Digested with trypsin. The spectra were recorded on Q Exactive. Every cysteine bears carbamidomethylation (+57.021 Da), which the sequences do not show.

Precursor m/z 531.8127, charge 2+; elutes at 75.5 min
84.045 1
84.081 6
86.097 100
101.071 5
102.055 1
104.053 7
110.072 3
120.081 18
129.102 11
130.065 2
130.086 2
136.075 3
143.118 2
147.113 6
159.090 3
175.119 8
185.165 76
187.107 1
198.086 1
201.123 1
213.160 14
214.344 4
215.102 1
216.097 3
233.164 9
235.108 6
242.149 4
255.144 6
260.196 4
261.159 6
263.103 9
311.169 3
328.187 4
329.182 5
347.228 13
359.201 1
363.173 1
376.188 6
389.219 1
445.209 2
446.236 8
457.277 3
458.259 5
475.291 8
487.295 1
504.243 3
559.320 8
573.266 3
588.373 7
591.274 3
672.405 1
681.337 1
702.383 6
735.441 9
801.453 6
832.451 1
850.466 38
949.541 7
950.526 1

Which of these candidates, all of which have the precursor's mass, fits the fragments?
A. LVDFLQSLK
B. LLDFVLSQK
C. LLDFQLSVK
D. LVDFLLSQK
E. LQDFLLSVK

Pick A, LVDFLQSLK.

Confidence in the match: confident, 99%
Annotation: 147.113: y1 +K, 260.196: y2 +L, 347.228: y3 +S, 475.291: y4 +Q, 588.373: y5 +L, 735.441: y6 +F, 850.466: y7 +D, 949.541: y8 +V, 213.160: b2 +LV, 328.187: b3 +D, 129.102: y1-H2O, 130.086: y1-NH3, 457.277: y4-H2O, 458.259: y4-NH3, 832.451: y7-H2O, 185.165: a2, 187.107: int VD-CO, 198.086: int QS-H2O, 201.123: int SL, 215.102: int VD, 216.097: int QS, 233.164: int FL-CO, 235.108: int DF-CO, 242.149: int LQ, 261.159: int FL, 263.103: int DF, 329.182: int LQS, 376.188: int DFL, 389.219: int FLQ, 504.243: int DFLQ, 84.045: Imm-Q-NH3, 84.081: Imm-K-NH3, 86.097: Imm-L/I, 101.071: Imm-Q, 120.081: Imm-F